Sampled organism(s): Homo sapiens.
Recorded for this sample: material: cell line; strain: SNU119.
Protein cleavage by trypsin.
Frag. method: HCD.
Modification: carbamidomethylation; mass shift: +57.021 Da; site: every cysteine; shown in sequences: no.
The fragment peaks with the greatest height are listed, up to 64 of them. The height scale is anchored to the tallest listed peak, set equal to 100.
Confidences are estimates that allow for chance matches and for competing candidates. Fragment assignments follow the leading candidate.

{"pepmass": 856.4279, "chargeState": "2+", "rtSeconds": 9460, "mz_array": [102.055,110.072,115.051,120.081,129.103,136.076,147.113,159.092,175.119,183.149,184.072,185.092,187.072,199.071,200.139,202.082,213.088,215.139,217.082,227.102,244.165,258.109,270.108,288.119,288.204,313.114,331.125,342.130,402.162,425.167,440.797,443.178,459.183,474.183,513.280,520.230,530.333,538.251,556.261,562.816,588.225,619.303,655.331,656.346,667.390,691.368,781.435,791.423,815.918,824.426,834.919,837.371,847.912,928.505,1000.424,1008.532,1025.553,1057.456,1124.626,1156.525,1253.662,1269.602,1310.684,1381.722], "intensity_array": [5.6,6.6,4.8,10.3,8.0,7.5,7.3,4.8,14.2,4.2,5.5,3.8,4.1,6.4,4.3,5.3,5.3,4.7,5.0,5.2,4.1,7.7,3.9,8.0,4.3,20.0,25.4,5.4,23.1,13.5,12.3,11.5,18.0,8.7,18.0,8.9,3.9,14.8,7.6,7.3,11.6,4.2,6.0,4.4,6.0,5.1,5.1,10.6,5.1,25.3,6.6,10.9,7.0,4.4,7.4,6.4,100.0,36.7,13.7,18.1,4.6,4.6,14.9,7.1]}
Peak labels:
175.12  y1 +R
288.20  y2 +L
530.33  y4 +EI
667.39  y5 +H
781.44  y6 +N
928.51  y7 +F
1025.55  y8 +P
513.28  y8²⁺
1124.63  y9 +V
562.82  y9²⁺
1253.66  y10 +E
1310.68  y11 +G
1381.72  y12 +A
691.37  y12²⁺
115.05  b1 +(carb)-A
202.08  b2 +S
331.13  b3 +E
402.16  b4 +A
459.18  b5 +G
588.23  b6 +E
1008.53  y8-NH3
184.07  b2-H2O
313.11  b3-H2O
847.91  precursor-NH3²⁺
187.07  GE internal
199.07  SE-H2O internal
217.08  SE internal
258.11  EAG internal
270.11  SEA-H2O internal
288.12  SEA internal
102.06  Imm-E
110.07  Imm-H
120.08  Imm-F
Ranked matches:
#1 (carb)-ASEAGEVPFNHEILR (confidence 0.99)
Modifications: carbamylation on the N-terminus; Formula: C74H114N22O25; Calculated mass: 1710.8325 Da; Protein match: COP9 signalosome complex subunit 6 (COPS6, Q7L5N1); Protein positions: 244-258; Precursor neutral mass: 1710.841 Da; Residues the ladder does not order: E12-I13